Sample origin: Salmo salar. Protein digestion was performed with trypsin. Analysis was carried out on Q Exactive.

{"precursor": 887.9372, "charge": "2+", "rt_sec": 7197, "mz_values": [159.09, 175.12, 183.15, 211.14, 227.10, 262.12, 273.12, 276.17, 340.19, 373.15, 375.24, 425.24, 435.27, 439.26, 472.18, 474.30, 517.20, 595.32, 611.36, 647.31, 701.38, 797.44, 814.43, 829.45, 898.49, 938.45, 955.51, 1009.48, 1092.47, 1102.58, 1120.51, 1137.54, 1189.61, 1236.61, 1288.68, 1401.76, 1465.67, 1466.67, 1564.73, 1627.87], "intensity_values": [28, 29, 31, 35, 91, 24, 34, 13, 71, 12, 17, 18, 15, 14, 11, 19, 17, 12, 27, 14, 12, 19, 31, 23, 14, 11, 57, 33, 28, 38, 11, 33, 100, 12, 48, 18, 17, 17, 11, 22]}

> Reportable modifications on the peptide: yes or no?
No.

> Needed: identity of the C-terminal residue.
R, arginine.

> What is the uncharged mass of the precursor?
In daltons, 1773.860, from (m/z − 1.00728) × 2.

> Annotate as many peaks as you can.
- 175.12: y1
- 435.27: y3
- 938.45: y7
- 1009.48: y8
- 1137.54: y9
- 1236.61: y10
- 1465.67: y12
- 1564.73: y13
- 211.14: b2
- 425.24: b4
- 1120.51: y9-17
- 183.15: a2
- 1466.67: y12 iso1

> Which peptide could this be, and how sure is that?
1. PLVDNVQAQMEDLFR, probability 99%